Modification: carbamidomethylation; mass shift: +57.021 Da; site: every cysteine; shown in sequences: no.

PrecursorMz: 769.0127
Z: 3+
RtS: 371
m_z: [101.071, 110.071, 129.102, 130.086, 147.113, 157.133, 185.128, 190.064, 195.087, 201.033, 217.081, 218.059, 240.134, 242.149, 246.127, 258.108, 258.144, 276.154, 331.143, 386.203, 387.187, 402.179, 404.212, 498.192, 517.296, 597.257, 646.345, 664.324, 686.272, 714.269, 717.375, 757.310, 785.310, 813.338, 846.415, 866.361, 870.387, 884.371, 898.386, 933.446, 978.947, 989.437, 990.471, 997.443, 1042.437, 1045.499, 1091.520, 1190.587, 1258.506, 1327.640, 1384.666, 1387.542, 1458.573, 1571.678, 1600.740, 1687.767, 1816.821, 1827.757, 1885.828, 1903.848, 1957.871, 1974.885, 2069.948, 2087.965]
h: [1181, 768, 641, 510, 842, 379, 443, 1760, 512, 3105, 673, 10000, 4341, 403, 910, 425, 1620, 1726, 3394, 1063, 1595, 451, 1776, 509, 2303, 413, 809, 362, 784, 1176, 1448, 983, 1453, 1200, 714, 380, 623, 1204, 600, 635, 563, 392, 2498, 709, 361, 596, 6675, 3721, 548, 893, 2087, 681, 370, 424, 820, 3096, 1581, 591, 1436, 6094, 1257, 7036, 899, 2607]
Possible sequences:
#1 GCLASESSEGHVTGSEAELQEK 99%
Mods: only the fixed ones | Formula: C92H149N27O40S | Calculated monoisotopic mass: 2304.0176 Da | Error: -0.6 ppm | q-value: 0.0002 | Precursor neutral mass: 2304.016 Da | Residues whose order the peaks leave open: G1-C2, S8-E9
Assignments: 101.071 [imm Q] | 110.071 [imm H] | 129.102 [y_1-H2O] | 130.086 [y_1-NH3] | 147.113 [y_1] | 157.133 [int LA-CO] | 185.128 [int LA] | 190.064 [a_2] | 195.087 [int GH] | 217.081 [int SE] | 218.059 [b_2] | 242.149 [int LQ] | 258.108 [int QE] | 258.144 [y_2-H2O] | 276.154 [y_2] | 331.143 [b_3] | 386.203 [y_3-H2O] | 387.187 [y_3-NH3] | 402.179 [b_4] | 404.212 [y_3] | 517.296 [y_4] | 646.345 [y_5] | 664.324 [y_12++] | 717.375 [y_6] | 846.415 [y_7] | 933.446 [y_8] | 978.947 [y_19-H2O++] | 990.471 [y_9] | 1091.520 [y_10] | 1190.587 [y_11] | 1327.640 [y_12] | 1384.666 [y_13] | 1600.740 [y_15] | 1687.767 [y_16] | 1816.821 [y_17] | 1885.828 [y_18-H2O] | 1903.848 [y_18] | 1957.871 [y_19-NH3] | 1974.885 [y_19] | 2069.948 [y_20-H2O] | 2087.965 [y_20]

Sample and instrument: Experimental condition: material: cells. The protease here was trypsin. Note that the instrument was Orbitrap Fusion Lumos.